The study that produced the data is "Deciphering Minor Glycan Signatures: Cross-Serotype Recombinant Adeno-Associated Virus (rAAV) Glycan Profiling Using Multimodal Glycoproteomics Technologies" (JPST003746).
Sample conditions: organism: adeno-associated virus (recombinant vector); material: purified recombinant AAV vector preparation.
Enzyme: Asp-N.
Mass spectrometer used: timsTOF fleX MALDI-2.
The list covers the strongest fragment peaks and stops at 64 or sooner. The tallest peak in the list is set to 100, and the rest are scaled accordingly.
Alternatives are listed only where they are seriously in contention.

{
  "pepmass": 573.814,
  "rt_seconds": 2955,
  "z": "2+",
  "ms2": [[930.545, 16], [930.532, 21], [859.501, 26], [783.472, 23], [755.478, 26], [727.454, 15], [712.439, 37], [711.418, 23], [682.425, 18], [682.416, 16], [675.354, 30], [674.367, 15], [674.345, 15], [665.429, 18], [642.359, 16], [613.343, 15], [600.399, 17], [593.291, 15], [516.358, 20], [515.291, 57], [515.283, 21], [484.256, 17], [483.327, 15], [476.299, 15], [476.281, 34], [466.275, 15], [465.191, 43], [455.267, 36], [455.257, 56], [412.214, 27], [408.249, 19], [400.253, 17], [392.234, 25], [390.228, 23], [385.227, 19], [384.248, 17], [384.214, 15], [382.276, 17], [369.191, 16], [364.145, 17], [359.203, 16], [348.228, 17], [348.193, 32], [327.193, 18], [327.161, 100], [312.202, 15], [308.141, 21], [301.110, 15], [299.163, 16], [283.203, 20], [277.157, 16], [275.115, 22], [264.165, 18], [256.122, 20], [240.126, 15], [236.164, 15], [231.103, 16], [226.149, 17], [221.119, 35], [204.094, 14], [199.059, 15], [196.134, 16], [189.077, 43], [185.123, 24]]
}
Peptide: DRLLIAGTNSS
ID confidence: uncertain
Measured neutral mass: 1145.613 Da
Peak identities: 385.227 = b3, 465.191 = y5, 682.425 = b6